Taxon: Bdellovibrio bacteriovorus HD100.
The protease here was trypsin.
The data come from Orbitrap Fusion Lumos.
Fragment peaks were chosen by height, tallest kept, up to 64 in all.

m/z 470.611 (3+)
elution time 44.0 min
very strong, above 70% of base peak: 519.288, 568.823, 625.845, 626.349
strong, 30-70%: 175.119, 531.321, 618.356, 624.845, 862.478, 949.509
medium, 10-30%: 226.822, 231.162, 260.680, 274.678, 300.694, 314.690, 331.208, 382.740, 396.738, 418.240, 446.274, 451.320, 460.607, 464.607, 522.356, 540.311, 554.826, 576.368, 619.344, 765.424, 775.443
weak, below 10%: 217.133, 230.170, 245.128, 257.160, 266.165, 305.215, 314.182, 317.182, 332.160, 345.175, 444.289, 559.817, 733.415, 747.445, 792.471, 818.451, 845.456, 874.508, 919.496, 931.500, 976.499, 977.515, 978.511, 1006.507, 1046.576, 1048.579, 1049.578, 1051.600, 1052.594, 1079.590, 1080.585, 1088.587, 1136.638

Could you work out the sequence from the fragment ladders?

The 3+ precursor ion, m/z 470.611, has neutral mass 1408.811 Da.

Reading the y ions from the C-terminus, with water plus a proton (19.018) as the start:
y1 175.119: +156.101 = R
y? 331.208: +156.089 = perhaps R, or G + V (order unknown)
y? 418.240: +87.032 = S
y? 519.288: +101.048 = T
y? 618.356: +99.068 = V
y? 765.424: +147.068 = F
y? 862.478: +97.054 = P
y? 949.509: +87.031 = S
From the end of the y ladder to the whole peptide (MH+): 460.31 = R with the terminal +304.21

b series, reading in from the N-terminus, initial value a proton (1.007):
b? 792.471: +791.464 = a gap (residues unknown)
b? 1136.638: +344.167 = a gap (residues unknown)
Spacing between the final b ion and MH+ minus water: 255.17 = perhaps R + V (order unknown)

b 1136.638 plus y 331.208 differs from the neutral mass plus two protons by 57.02 = G
b 1136.638 plus y 175.119 differs from the neutral mass plus two protons by 99.07 = V

We match the spectrum to (tmtpro)-RSPFVTSGVR, calculated mass 1408.811 Da.

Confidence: 99%
Peak identities:
| m/z | ion |
|---|---|
| 175.119 | y1 |
| 217.133 | int PF-CO |
| 231.162 | b1++ |
| 245.128 | int PF |
| 257.160 | y2-NH3 |
| 266.165 | b2-NH3++ |
| 274.678 | b2++ |
| 305.215 | cleaved tag |
| 314.182 | y3-NH3 |
| 314.690 | b3-NH3++ |
| 331.208 | y3 |
| 332.160 | int SPF |
| 345.175 | int VTSG |
| 396.738 | b4++ |
| 418.240 | y4 |
| 446.274 | b5++ |
| 464.607 | prec-H2O+++ |
| 519.288 | y5 |
| 531.321 | b2-NH3 |
| 540.311 | b7++ |
| 559.817 | b8-H2O++ |
| 568.823 | b8++ |
| 618.356 | y6 |
| 765.424 | y7 |
| 775.443 | b4-NH3 |
| 792.471 | b4 |
| 845.456 | y8-NH3 |
| 862.478 | y8 |
| 874.508 | b5-NH3 |
| 931.500 | y9-H2O |
| 949.509 | y9 |
| 1136.638 | b8 |